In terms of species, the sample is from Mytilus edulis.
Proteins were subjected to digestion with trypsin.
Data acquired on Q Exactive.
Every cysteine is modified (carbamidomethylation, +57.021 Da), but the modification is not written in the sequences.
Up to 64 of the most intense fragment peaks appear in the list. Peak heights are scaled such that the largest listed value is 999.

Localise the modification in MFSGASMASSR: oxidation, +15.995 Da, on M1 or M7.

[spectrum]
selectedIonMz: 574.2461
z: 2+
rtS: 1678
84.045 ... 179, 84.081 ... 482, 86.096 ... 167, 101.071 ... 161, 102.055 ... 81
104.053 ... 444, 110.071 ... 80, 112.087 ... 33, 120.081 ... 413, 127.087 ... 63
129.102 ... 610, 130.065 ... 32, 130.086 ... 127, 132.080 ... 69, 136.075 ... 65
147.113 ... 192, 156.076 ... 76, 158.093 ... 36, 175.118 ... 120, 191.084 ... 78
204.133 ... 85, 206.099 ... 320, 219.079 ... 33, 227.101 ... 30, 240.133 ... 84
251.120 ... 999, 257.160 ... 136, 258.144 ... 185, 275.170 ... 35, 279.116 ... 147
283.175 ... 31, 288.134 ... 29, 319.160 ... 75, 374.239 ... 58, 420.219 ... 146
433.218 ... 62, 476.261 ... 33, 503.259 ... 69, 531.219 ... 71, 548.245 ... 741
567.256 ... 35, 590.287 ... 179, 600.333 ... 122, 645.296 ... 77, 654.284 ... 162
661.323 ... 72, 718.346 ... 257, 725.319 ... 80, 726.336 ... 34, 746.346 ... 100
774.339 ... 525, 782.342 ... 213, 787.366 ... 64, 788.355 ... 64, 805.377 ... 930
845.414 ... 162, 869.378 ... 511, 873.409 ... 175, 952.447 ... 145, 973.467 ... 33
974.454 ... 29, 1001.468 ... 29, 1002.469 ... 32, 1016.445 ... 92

The ion evidence from y6 at 654.284, y8 at 782.342 and y9 at 869.378 matches a modified M7 and not a modification on M1. The site of modification is M7; the peptide is MFSGASM[+15.9949]ASSR.

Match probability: 99%
Peak identities: 104.053: M immonium; 112.087: R-NH3 immonium; 120.081: F immonium; 158.093: y1-NH3; 175.118: y1; 251.120: a2; 279.116: b2; 420.219: y4; 503.259: y5-CH4SO; 567.256: y5; 590.287: y6-CH4SO; 654.284: y6; 661.323: y7-CH4SO; 718.346: y8-CH4SO; 725.319: y7; 782.342: y8; 805.377: y9-CH4SO; 869.378: y9; 952.447: y10-CH4SO; 1016.445: y10